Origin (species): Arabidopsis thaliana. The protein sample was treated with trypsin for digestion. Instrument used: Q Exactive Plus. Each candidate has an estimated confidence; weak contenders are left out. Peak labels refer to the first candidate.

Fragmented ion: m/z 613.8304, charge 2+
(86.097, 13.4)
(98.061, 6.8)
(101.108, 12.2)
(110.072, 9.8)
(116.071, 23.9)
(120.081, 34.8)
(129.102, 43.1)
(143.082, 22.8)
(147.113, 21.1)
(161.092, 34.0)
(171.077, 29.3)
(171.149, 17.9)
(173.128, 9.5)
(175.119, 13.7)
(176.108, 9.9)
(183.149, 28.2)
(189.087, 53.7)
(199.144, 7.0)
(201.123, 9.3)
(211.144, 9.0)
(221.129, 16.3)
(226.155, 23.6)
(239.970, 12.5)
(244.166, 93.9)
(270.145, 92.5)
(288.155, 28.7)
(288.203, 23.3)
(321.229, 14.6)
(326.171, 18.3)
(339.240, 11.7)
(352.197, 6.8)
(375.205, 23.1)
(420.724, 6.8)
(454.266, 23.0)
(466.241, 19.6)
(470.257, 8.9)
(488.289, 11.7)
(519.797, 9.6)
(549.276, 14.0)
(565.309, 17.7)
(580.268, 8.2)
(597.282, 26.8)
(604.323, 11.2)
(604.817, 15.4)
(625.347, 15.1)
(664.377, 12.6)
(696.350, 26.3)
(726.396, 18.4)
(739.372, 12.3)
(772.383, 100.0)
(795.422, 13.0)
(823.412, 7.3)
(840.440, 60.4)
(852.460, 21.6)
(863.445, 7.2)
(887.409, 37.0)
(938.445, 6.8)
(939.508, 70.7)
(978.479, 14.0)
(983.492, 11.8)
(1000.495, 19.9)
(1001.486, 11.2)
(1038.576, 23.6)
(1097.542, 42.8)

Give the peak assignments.
86.097: L/I immonium
101.108: K immonium
110.072: H immonium
129.102: y1-H2O
147.113: y1
161.092: a2
171.077: b2-H2O
171.149: internal-VV-CO
173.128: internal-TV-CO
189.087: b2
199.144: internal-VV
201.123: internal-TV
244.166: y2
270.145: b3-H2O
288.155: b3
352.197: internal-THL
375.205: y3
420.724: y7++
466.241: internal-NTHL
470.257: y8++
488.289: y4
519.797: y9++
625.347: y5
726.396: y6
739.372: b7
823.412: y7-NH3
840.440: y7
852.460: b8
939.508: y8
983.492: b9
1038.576: y9

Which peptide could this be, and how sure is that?
STVVNTHLMPK, 99%
Probable co-eluting peptide: KPIDPEEELR [z=2] - y1 175.119, b2 226.155, y2 288.203, b3 339.240, b4 454.266, y6 772.383, y7 887.409, b8 938.445, y8 1000.495, y9 1097.542